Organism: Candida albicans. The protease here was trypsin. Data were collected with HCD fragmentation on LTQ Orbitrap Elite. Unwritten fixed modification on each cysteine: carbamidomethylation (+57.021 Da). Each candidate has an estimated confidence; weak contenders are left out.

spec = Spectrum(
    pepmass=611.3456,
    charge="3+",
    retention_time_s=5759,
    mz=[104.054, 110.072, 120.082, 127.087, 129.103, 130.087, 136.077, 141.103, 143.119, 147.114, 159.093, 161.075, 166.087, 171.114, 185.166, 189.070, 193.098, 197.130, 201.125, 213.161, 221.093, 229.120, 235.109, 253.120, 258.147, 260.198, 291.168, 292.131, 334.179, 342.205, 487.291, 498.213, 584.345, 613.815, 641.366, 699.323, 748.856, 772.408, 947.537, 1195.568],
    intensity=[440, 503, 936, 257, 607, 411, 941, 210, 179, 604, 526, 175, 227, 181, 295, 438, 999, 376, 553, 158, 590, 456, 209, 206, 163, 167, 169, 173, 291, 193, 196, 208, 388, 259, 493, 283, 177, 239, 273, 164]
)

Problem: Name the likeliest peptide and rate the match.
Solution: IDIIIHNAGIMGPPVGSK
P(correct): 0.99

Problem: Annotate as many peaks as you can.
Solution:
m/z 104.05: Imm-M
m/z 110.07: Imm-H
m/z 129.10: y1-H2O
m/z 130.09: y1-NH3
m/z 147.11: y1
m/z 201.13: a2
m/z 229.12: b2
m/z 291.17: y3
m/z 342.21: b3
m/z 487.29: y5
m/z 584.35: y6
m/z 641.37: y7
m/z 772.41: y8
m/z 947.54: b9

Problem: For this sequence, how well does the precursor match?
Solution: Error +6.8 ppm vs. calculated m/z 611.3415.

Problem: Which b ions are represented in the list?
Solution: b2, b3 and b9.

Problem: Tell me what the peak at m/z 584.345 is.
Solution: The ion at m/z 584.345 is y6, corresponding to the last 6 residues (PPVGSK), charge 1+.

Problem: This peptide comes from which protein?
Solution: Uncharacterized protein (CAALFM_C303210WA, Q5AEE8), residues 125 to 142.